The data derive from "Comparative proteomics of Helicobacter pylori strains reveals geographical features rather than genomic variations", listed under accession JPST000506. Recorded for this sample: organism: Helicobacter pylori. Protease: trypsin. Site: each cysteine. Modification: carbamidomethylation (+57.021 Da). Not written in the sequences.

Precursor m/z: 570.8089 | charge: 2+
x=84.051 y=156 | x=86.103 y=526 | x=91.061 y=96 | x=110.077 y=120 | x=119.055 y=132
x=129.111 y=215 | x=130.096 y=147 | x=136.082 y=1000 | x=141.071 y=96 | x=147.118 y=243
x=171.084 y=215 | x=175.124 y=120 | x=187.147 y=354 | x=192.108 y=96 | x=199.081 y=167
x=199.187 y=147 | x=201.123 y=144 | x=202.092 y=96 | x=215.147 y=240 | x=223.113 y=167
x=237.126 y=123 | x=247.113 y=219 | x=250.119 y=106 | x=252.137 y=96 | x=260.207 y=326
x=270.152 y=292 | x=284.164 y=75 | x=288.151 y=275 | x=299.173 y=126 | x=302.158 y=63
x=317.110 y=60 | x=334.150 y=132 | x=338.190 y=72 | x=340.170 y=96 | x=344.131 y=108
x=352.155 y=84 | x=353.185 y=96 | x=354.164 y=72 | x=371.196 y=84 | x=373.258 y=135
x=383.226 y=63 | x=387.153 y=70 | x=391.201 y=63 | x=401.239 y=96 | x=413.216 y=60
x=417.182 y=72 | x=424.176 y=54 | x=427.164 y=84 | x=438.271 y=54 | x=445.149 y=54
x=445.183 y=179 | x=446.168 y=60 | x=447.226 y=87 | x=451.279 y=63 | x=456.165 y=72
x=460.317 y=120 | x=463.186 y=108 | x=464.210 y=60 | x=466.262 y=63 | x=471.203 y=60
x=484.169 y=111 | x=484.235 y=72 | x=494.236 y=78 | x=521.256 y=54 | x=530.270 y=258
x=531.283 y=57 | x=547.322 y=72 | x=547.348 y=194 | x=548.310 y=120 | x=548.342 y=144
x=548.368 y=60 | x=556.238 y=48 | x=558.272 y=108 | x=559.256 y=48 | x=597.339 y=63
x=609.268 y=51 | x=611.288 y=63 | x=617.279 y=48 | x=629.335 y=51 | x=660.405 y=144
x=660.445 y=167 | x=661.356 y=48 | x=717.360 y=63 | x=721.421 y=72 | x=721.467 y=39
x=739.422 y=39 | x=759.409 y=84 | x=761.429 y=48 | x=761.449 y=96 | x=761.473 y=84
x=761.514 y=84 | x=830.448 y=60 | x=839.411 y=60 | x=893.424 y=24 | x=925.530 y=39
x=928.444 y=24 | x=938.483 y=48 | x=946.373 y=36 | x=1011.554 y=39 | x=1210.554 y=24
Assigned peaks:
y1	147.118
y2	260.207
y4	460.317
y5	547.348
y6	660.445
y7	761.473
y9	1011.554
b2-H2O	199.081
b4-H2O	463.186
a3	352.155
y5 M+1	548.342
Candidate: ESYTISSIIK
Estimated probability: 0.90
Molecular formula: C51H85N11O18 | Calculated mass: 1139.6074 Da | Mass error: -3.6 ppm | Share of listed intensity explained: 14% | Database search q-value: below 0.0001 | Protein match: DNA topoisomerase 1 (topA, A0AAE7P9R0) | Taxon: Helicobacter pylori | Residues the ladder does not order: S2-Y3, S7-I8